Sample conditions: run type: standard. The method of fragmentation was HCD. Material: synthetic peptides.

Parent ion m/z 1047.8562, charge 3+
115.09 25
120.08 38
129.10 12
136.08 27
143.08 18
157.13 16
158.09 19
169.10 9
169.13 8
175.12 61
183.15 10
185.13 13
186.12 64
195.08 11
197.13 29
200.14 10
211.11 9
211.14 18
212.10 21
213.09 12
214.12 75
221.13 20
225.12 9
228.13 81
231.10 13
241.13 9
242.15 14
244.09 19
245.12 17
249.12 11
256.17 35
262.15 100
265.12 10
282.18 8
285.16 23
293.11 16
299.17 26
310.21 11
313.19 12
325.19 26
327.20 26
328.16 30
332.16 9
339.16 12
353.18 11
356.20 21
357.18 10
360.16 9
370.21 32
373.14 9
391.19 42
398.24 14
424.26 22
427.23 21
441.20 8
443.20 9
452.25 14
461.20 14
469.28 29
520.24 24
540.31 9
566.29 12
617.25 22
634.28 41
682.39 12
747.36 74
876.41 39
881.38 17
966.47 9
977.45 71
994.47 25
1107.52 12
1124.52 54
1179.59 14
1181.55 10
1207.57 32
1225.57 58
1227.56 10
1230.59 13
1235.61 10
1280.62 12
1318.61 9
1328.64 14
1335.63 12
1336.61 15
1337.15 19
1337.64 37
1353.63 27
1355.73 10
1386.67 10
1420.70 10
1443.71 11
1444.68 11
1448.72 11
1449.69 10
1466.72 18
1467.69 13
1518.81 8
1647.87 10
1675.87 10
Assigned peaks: y1 (175.12), y2 (262.15), y3 (391.19), y4 (520.24), y5 (634.28), y6 (747.36), y7 (876.41), y8 (977.45), y9 (1124.52), y10 (1225.57), y11 (1353.63), y12 (1466.72), y20++ (1230.59), y22++ (1337.15), y23++ (1386.67), y24++ (1443.71), b2 (143.08), b3 (256.17), b4 (370.21), b5 (469.28), b7 (682.39), y1-NH3 (158.09), y2-NH3 (245.12), y5-NH3 (617.25), y12-NH3 (1449.69), y22-NH3++ (1328.64), b5-NH3 (452.25), b6-NH3 (566.29), a2 (115.09), internal AI-CO (157.13), internal AI (185.13), internal NV-CO (186.12), internal IN-CO (200.14), internal TE-H2O (213.09), internal NV (214.12), internal TF-CO (221.13), internal IN (228.13), internal TE (231.10), internal LQ (242.15), internal NE (244.09), internal TF (249.12), internal YE-CO (265.12), internal YE (293.11), internal AIN (299.17), internal VNV (313.19), internal INV (327.20), internal NVN (328.16), internal ELN-H2O (339.16), internal ELN (357.18), internal NEE (373.14), internal AINV (398.24), internal NVNV (427.23), F immonium (120.08), Y immonium (136.08), y22++ isotope (1337.64)
Top hit: AAINVNVLATREMYELQTFTELNEESR
Match confidence: confident, 99%
Explained intensity: 72% | Bonds covered: 17 of 26 | Precursor neutral mass: 3140.547 Da